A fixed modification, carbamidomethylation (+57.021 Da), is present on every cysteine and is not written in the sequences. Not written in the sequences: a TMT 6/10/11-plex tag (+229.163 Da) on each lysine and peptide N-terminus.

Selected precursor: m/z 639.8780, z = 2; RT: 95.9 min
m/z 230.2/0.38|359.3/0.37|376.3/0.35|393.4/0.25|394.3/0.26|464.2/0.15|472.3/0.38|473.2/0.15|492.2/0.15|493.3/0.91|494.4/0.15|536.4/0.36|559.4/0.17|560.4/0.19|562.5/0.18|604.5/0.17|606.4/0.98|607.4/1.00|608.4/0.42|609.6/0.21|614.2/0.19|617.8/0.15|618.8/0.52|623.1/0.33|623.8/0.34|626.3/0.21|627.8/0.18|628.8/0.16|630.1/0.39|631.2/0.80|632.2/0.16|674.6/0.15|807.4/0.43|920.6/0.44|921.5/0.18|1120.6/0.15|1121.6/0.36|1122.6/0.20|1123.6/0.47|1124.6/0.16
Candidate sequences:
- EISLACK [secure, 99%]
PTMs: only the fixed ones
Theoretical neutral mass: 1277.7419 Da
Error: -0.4 ppm
Matched intensity: 38%
Bond coverage: 6 of 6
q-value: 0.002
Protein match: Isoform 4 of Microtubule-associated protein 4 (MAP4, P27816-4)
Precursor neutral mass: 1277.741 Da
Order taken from the database: none
What each peak is:
m/z 230.2/0.38 [unknown]|359.3/0.37 [b1]|376.3/0.35 [y1]|393.4/0.25 [unknown]|394.3/0.26 [unknown]|464.2/0.15 [unknown]|472.3/0.38 [b2]|473.2/0.15 [b2 M+1]|492.2/0.15 [unknown]|493.3/0.91 [unknown]|494.4/0.15 [unknown]|536.4/0.36 [y2]|559.4/0.17 [b3]|560.4/0.19 [unknown]|562.5/0.18 [unknown]|604.5/0.17 [unknown]|606.4/0.98 [unknown]|607.4/1.00 [y3]|608.4/0.42 [y3 M+1]|609.6/0.21 [unknown]|614.2/0.19 [unknown]|617.8/0.15 [unknown]|618.8/0.52 [unknown]|623.1/0.33 [unknown]|623.8/0.34 [unknown]|626.3/0.21 [unknown]|627.8/0.18 [unknown]|628.8/0.16 [unknown]|630.1/0.39 [unknown]|631.2/0.80 [p-H2O²⁺]|632.2/0.16 [unknown]|674.6/0.15 [unknown]|807.4/0.43 [y5]|920.6/0.44 [y6]|921.5/0.18 [y6 M+1]|1120.6/0.15 [unknown]|1121.6/0.36 [unknown]|1122.6/0.20 [unknown]|1123.6/0.47 [unknown]|1124.6/0.16 [unknown]

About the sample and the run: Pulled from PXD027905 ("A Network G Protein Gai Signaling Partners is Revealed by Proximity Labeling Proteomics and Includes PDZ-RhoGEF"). The sample originates from Homo sapiens. Protein cleavage by trypsin. How were the spectra acquired? On Orbitrap Fusion, using CID. Fragment m/z values are accurate only to about 0.5.